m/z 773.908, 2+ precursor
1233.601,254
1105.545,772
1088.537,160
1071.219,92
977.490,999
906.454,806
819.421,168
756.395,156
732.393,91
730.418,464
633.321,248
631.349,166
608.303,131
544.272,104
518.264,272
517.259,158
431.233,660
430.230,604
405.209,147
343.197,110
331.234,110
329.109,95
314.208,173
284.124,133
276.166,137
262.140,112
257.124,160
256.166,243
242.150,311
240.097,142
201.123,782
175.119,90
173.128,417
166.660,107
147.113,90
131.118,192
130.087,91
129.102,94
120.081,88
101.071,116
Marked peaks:
y1 +R 175.119
y2 +T 276.166
y3 +E 405.209
y5 +LD 633.321
y6 +V 732.393
y7 +S 819.421
y8 +S 906.454
y9 +A 977.490
y10 +Q 1105.545
y11 +Q 1233.601
b2 +SL 201.123
b3 +L 314.208
y10-18^2 544.272
y11-18^2 608.303
a2 173.128
LQ internal 242.150
QQ internal 257.124
Q immonium 101.071
Candidates, best first: {"SLLQQASSVLDETR": "almost certain"}
Intensity explained: 58%
From protein: Activating signal cointegrator 1 complex subunit 2 (ASCC2, Q9H1I8)
Protein's organism: Homo sapiens
Observed mass: 1545.801 Da

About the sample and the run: The sample was prepared from Homo sapiens. Experimental condition: clinical group: histologically normal; time: adult; material: liver; extract: basic reversed-phase peptide fractionation; method: basic reversed-phase fractionation, LTQ Orbitrap Velos; fraction: 25. Fragmentation method: HCD.